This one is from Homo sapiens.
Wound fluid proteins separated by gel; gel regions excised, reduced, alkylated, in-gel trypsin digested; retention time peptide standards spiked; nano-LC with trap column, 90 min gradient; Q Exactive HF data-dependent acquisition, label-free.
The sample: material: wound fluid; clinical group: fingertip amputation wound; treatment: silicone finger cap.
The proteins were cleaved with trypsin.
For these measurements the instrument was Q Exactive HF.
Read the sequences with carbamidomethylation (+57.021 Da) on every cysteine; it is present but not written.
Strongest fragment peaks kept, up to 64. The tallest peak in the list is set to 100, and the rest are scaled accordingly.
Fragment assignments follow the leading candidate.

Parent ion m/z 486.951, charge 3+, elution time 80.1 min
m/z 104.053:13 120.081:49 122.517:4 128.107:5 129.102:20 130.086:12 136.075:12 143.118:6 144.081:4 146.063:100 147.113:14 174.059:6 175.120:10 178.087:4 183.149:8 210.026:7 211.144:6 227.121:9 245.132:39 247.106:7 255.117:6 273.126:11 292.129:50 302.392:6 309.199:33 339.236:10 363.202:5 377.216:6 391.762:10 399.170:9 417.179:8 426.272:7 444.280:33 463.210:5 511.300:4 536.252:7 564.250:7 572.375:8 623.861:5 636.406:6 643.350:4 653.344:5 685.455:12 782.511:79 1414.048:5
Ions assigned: 147.11 -> y_1 +K | 444.28 -> y_4 +PTV | 572.38 -> y_5 +K | 685.46 -> y_6 +L | 782.51 -> y_7 +P | 391.76 -> y_7²⁺ | 174.06 -> b_1 +(+26.02)-M(+15.99) | 273.13 -> b_2 +V | 417.18 -> b_4 +SG | 564.25 -> b_5 +F | 129.10 -> y_1-H2O | 130.09 -> y_1-NH3 | 426.27 -> y_4-H2O | 255.12 -> b_2-H2O | 399.17 -> b_4-H2O | 146.06 -> a_1 | 245.13 -> a_2 | 536.25 -> a_5 | 183.15 -> int. IP-CO | 211.14 -> int. IP | 292.13 -> int. SGF | 339.24 -> int. PLK | 636.41 -> int. PLKPTV | 104.05 -> M immonium | 120.08 -> F immonium
Peptide: (+26.02)-M(+15.99)VSGFIPLKPTVK (good)
Modified residues: an acetaldehyde adduct on the N-terminus and oxidation on M1
Measured neutral mass: 1457.831 Da
Order not fixed by the main ion series: S3-G4, P10-V12